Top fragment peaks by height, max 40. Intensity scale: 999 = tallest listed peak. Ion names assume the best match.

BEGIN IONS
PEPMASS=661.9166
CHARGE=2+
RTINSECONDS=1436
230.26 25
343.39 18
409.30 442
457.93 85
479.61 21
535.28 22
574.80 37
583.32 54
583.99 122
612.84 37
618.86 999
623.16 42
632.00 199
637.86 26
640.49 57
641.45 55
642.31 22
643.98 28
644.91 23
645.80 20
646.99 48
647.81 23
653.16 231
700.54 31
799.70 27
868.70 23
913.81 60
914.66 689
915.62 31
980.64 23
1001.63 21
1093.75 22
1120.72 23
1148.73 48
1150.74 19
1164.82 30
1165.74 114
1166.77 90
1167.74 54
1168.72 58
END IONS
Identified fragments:
- 409.30: y3 +SFR
- 980.64: y6 +K[TMT6plex]VD
- 343.39: b1 +[TMT6plex]-L
- 700.54: b2 +K[TMT6plex]
- 799.70: b3 +V
- 914.66: b4 +D
- 457.93: b4++
- 1001.63: b5 +S
- 1148.73: b6 +F
- 1120.72: a6
- 653.16: precursor-H2O++
- 915.62: b4 isotope
Interpretation: [TMT6plex]-LK[TMT6plex]VDSFR, probability 98%
Modified residues: a TMT 6/10/11-plex tag on the N-terminus and a TMT 6/10/11-plex tag on K2
Theoretical neutral mass: 1321.8124 Da
Precursor mass error: +4.7 ppm
Share of listed intensity explained: 42%
Cleavages seen: 6 of 6
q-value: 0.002
Species: Homo sapiens
Residues the ladder does not order: none

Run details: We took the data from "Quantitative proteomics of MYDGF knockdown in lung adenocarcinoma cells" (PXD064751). Derived from Homo sapiens. Proteolysis: trypsin. Instrument: Orbitrap Fusion Lumos (fragmentation by CID). Expect fragment mass errors of up to 0.5 m/z.